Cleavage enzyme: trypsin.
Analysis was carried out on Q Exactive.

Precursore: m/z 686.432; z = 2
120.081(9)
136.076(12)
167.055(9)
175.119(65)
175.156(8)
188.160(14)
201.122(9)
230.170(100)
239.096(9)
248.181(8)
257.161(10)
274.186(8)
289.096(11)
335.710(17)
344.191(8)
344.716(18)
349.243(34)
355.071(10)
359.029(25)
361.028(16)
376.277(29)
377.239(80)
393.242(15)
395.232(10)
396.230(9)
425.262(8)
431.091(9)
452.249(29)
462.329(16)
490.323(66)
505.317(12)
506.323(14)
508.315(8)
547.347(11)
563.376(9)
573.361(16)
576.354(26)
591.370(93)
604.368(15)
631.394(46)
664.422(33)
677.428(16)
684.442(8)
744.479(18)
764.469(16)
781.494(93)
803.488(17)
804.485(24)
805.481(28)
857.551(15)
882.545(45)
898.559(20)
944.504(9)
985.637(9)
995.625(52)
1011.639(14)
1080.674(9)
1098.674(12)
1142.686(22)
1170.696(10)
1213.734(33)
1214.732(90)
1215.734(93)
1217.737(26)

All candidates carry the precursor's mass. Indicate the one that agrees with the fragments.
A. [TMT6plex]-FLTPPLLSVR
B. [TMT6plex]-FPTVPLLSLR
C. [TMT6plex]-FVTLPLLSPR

The peptide is [TMT6plex]-FLTPPLLSVR (A). Matched fragment ions of the b and y series: 12 for A, 4 for B and 3 for C.

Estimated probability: 99%
Fragment annotation:
120.081: F immonium
175.119: y1
201.122: LS internal
230.170: intact tag
257.161: y2-NH3
274.186: y2
344.191: y3-NH3
349.243: a1
377.239: b1
462.329: a2
490.323: b2
508.315: PPLLS internal
563.376: a3
573.361: b3-H2O
591.370: b3
677.428: parent-H2O^2
684.442: y6
764.469: y7-NH3
781.494: y7
882.545: y8
898.559: b6
995.625: y9
1011.639: b7
1080.674: b8-H2O
1098.674: b8